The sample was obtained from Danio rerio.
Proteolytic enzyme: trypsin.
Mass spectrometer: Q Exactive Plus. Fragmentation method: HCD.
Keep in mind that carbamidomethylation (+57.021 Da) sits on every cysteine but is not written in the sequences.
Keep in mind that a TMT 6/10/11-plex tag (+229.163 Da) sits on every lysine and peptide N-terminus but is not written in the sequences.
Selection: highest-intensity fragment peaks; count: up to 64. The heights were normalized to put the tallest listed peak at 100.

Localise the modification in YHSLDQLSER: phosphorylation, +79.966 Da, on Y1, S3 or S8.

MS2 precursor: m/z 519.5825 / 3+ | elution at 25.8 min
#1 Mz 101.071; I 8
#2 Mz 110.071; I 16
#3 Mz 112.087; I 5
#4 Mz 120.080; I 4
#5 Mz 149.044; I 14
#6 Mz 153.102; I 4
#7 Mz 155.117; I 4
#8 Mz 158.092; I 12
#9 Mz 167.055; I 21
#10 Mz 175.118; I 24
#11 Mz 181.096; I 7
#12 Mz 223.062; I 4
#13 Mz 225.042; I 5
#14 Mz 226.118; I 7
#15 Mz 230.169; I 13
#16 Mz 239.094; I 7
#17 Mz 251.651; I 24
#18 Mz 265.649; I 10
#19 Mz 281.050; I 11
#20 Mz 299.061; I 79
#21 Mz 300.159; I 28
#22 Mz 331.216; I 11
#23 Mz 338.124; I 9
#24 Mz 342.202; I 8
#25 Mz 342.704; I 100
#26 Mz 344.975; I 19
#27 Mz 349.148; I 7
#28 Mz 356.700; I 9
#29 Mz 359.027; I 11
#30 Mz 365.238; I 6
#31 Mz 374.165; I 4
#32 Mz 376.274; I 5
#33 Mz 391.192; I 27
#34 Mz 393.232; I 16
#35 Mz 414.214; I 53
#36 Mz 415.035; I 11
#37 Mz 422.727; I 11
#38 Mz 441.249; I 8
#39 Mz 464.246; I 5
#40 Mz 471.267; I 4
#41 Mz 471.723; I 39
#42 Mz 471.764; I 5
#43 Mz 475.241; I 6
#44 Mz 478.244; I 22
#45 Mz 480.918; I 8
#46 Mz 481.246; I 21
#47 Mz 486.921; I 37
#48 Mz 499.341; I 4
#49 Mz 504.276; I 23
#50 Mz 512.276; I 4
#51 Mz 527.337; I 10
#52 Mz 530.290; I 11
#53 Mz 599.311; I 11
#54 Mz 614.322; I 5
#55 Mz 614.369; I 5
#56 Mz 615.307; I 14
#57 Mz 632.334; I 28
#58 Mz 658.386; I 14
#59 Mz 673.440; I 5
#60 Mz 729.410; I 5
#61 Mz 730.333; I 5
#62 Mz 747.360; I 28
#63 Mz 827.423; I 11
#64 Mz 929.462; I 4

The fragment evidence, b(2)^2 at 265.649, b(1) at 393.232 and b(2) at 530.290, agrees with S3 but not with Y1. Localization to S3 is in line with y(3) at 391.192, y(5) at 632.334 and y(6) at 747.360; localization to S8 is not. Modification site S3, peptide YHS(+79.97)LDQLSER.

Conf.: high
Explained peaks: 414.214 (b(5)-98^2) | 486.921 (p-98^3) | 300.159 (b(3)-98^2) | 632.334 (y(5)) | 747.360 (y(6)) | 391.192 (y(3)) | 175.118 (y(1)) | 504.276 (y(4)) | 478.244 (b(6)-98^2) | 110.071 (Imm-H) | 393.232 (b(1)) | 615.307 (y(5)-17) | 230.169 (intact tag) | 158.092 (y(1)-17) | 530.290 (b(2)) | 599.311 (b(3)-98) | 827.423 (b(5)-98) | 265.649 (b(2)^2) | 356.700 (b(4)-98^2) | 101.071 (Imm-Q) | 349.148 (b(3)^2) | 365.238 (a(1)) | 112.087 (Imm-R-17) | 730.333 (y(6)-17) | 614.322 (y(5)-18) | 929.462 (y(8)-98) | 512.276 (b(2)-18) | 374.165 (y(3)-17)